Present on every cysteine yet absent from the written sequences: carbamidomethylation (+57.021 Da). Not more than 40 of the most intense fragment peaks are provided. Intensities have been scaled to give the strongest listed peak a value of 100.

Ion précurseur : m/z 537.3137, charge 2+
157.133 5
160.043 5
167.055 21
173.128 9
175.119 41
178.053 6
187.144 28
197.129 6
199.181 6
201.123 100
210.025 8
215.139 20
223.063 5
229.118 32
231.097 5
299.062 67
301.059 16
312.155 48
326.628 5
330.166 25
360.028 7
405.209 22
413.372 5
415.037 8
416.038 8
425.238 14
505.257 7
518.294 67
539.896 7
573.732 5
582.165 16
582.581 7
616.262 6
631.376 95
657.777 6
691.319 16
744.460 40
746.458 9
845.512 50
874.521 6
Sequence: DLTLLITER 99%
Theoretical neutral mass: 1072.6128 Da | Mass error: +0.0 ppm | Matched intensity: 69% | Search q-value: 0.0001 | Protein: Protein shisa-4 (Shisa4, Q8CA71) | Taxon: Mus musculus | Precursor neutral mass: 1072.613 Da | Residues the ladder does not order: D1-L2, T7-E8
Peak assignments:
175.119 → y1
405.209 → y3
518.294 → y4
631.376 → y5
744.460 → y6
845.512 → y7
229.118 → b2
330.166 → b3
312.155 → b3-H2O
425.238 → b4-H2O
201.123 → a2
187.144 → int LT-CO
197.129 → int LT-H2O
215.139 → int LT
231.097 → int TE

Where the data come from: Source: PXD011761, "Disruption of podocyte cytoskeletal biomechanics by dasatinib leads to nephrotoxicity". The analysed material came from Mus musculus. Recorded for this sample: strain: conditionally immortalized mouse podocyte line; material: differentiated podocytes (cultured cells); treatment: dasatinib; dose: 2 µM; time: 1 h treatment; extract: phosphotyrosine immunoprecipitation, in-gel trypsin digest. The enzyme used for digestion was trypsin. Measured on Q Exactive.